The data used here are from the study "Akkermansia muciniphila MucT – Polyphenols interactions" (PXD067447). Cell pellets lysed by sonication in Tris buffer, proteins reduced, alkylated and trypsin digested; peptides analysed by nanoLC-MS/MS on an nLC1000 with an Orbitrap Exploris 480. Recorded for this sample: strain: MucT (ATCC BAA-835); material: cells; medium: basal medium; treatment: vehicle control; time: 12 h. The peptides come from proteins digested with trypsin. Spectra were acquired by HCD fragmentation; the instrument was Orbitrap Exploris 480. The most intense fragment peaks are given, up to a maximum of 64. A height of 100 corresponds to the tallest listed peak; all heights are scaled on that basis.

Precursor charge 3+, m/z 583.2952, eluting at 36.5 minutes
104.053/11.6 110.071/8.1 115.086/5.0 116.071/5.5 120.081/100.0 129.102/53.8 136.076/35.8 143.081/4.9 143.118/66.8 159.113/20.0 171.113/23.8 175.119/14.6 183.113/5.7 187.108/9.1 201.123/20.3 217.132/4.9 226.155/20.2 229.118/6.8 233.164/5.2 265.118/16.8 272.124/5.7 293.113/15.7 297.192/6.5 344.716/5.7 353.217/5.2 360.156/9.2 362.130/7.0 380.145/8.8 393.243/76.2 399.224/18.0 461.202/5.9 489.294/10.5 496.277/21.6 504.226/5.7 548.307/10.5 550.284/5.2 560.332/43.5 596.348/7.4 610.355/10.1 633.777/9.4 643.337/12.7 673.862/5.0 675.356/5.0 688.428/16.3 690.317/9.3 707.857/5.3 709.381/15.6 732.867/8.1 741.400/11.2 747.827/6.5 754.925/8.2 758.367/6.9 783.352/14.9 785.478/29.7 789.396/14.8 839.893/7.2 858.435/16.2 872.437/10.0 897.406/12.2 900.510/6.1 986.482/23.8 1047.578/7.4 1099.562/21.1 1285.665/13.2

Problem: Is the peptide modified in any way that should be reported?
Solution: No, none.

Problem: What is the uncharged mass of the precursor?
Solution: Using (m/z − 1.00728) × 3, the mass is 1746.864 Da.

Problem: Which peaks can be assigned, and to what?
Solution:
  610.355 y(5)
  741.400 y(6) +M
  872.437 y(7) +M
  986.482 y(8) +N
  1099.562 y(9) +L
  550.284 y(9)++
  1285.665 y(11) +SV
  643.337 y(11)++
  707.857 y(12)++ +E
  789.396 y(13)++ +Y
  171.113 b(2) +AV
  129.102 y(1)-H2O
  858.435 b(8)-H2O
  143.118 a(2)
  380.145 int. YES
  104.053 Imm-M
  136.076 Imm-Y

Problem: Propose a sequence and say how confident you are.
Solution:
1. AVYESVLNMMTYAKK (99%)